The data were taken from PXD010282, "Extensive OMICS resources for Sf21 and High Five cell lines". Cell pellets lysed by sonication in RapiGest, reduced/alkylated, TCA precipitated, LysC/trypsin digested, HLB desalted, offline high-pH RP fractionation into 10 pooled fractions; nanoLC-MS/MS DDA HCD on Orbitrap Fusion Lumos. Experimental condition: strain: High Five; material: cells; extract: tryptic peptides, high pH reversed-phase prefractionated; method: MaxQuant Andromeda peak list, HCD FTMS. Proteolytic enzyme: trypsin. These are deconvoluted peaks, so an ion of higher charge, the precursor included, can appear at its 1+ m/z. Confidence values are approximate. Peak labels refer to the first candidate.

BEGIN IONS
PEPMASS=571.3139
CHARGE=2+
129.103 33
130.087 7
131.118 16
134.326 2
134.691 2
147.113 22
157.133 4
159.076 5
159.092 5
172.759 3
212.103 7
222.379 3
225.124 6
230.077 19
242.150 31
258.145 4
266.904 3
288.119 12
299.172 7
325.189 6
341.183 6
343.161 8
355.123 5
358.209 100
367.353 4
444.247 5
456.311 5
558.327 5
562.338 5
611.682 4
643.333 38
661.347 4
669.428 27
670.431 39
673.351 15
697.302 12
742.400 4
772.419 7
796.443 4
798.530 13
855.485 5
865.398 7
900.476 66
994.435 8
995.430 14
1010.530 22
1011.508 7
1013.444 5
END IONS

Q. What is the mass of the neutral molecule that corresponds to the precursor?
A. In daltons, 1140.613, from (m/z − 1.00728) × 2.

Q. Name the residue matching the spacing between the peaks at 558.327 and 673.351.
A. Measured gap 115.024 versus residue mass 115.027: a match to asparagine (N) with deamidation.

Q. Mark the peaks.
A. y1 +K 147.113; y3 +PN 358.209; y5 +SI 558.327; y6 +N[+0.9840] 673.351; y7 +V 772.419; y9 +GA 900.476; b2 +IQ 242.150; b3 +G 299.172; y1-H2O 129.103; y1-NH3 130.087; y3-NH3 341.183; y10-H2O 1010.530; y10-NH3 1011.508; b2-NH3 225.124; internal PN 212.103; internal IPN 325.189; internal GAVN[+0.9840] 343.161

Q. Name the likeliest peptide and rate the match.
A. IQGAVN[+0.9840]SIPNK [confident, 99%]

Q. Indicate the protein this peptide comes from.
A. Polymerase delta-interacting protein 3-like (LOC113506096, A0A7E5WV90, Trichoplusia ni), residues 83 to 93.

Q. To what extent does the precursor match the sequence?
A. Computed m/z 571.3142, giving -0.6 ppm error.

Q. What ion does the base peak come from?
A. At m/z 358.209 the ion is y3, which denotes the last 3 residues (PNK), charge 1+.

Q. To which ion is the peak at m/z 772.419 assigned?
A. Ion y7 is the peak at m/z 772.419: the last 7 residues (VNSIPNK), charge 1+.